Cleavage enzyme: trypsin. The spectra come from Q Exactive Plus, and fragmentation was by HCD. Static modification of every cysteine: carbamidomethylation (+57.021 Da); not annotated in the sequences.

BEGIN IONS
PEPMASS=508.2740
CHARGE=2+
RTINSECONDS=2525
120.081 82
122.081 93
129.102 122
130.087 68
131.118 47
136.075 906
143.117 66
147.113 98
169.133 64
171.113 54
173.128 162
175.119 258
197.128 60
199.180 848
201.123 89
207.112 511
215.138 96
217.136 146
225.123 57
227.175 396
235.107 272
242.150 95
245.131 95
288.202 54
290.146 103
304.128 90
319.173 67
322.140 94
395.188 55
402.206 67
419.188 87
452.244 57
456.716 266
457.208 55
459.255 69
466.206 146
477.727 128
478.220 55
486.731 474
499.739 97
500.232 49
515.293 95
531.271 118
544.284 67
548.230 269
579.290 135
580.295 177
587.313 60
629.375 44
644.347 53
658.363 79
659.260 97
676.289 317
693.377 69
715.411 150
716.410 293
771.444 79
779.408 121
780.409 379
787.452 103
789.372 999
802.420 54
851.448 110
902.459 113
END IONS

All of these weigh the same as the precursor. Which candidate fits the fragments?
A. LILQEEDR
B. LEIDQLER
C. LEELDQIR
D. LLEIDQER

Option A. Matching the b and y ions to the spectrum gives 9 for A, 2 for B, 3 for C and 5 for D.

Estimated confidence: 99%
Fragment matches: 789.37: y6 | 199.18: a2 | 227.18: b2 | 676.29: y5 | 548.23: y4 | 175.12: y1 | 902.46: y7 | 290.15: y2 | 659.26: y5-NH3 | 419.19: y3 | 395.19: y6++ | 500.23: LQEE internal